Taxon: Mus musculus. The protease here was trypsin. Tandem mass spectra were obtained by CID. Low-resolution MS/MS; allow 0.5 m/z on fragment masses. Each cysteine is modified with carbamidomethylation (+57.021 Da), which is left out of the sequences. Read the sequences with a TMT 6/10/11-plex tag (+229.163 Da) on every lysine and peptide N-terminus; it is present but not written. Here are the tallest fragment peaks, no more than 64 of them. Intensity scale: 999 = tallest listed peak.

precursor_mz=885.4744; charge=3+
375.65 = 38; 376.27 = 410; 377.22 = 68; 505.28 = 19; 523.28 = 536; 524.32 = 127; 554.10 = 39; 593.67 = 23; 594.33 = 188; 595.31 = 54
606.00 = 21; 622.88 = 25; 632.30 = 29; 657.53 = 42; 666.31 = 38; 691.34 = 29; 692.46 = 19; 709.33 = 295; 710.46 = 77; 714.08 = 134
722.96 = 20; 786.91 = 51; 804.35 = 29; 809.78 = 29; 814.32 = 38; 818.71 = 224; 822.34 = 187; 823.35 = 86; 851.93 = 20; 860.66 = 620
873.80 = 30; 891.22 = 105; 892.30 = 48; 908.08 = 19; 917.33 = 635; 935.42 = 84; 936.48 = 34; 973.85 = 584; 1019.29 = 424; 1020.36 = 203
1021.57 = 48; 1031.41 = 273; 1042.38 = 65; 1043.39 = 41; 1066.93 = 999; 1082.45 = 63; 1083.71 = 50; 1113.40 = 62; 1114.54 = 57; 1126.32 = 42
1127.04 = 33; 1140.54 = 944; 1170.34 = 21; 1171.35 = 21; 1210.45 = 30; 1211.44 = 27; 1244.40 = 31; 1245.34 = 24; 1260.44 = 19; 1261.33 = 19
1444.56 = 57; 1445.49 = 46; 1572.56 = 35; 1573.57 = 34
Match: CIECVQPQSLQFIIDAFK 99%
Mods: only the fixed ones | Theoretical neutral mass: 2653.4014 Da | Cleavages seen: 13 of 17 | Measured neutral mass: 2653.401 Da | Order not shown by the fragments: C1-E3, C4-V5, P7-Q8
Annotation:
376.27 y1
377.22 y1 13C
505.28 y2-H2O
523.28 y2
524.32 y2 13C
594.33 y3
595.31 y3 13C
632.30 b3
666.31 b9++
691.34 y4-H2O
709.33 y4
710.46 y4 13C
786.91 b11++
804.35 y5-H2O
818.71 y12++
822.34 y5
823.35 y5 13C
860.66 b12++
891.22 b5
892.30 b5 13C
917.33 b13++
935.42 y6
936.48 y6 13C
973.85 b14++
1019.29 b6
1020.36 b6 13C
1031.41 b15++
1066.93 b16++
1082.45 y7
1140.54 b17++
1210.45 y8
1211.44 y8 13C
1244.40 b8
1245.34 b8 13C
1444.56 b10
1445.49 b10 13C
1572.56 b11
1573.57 b11 13C